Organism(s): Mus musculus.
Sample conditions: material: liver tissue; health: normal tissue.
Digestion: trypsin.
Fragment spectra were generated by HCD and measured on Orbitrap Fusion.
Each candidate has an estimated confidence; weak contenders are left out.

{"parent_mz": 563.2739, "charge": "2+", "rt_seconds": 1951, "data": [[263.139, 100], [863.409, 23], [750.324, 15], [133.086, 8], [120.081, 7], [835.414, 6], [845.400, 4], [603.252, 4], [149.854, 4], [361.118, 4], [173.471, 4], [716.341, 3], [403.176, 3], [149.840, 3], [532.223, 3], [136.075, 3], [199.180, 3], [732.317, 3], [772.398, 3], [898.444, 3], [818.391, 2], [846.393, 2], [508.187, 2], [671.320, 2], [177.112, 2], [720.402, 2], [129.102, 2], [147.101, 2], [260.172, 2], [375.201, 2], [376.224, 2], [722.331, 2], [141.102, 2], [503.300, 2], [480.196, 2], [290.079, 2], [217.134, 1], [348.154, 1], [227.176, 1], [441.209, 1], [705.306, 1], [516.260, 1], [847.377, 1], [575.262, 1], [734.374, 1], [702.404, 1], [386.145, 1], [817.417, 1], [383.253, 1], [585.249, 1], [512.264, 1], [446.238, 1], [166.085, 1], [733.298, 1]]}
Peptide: K(+114.04)C(+57.02)EAFLPF, 99%
Molecular formula: C52H76N12O14S
Theoretical neutral mass: 1124.5325 Da
Intensity explained: 73%
Backbone bonds with an ion: 6 of 7
Species: Mus musculus
Neutral mass: 1124.533 Da
Peptide ends: one end was not made by the enzyme
Peak labels:
120.081	F immonium
166.085	y1
263.139	y2
290.079	internal-C(+57.02)E
348.154	internal-EAF
361.118	internal-C(+57.02)EA
376.224	y3
386.145	b2-NH3
403.176	b2
508.187	internal-C(+57.02)EAF
532.223	b3
575.262	a4
585.249	b4-H2O
603.252	b4
722.331	a5
732.317	b5-H2O
733.298	b5-NH3
750.324	b5
835.414	a6
845.400	b6-H2O
863.409	b6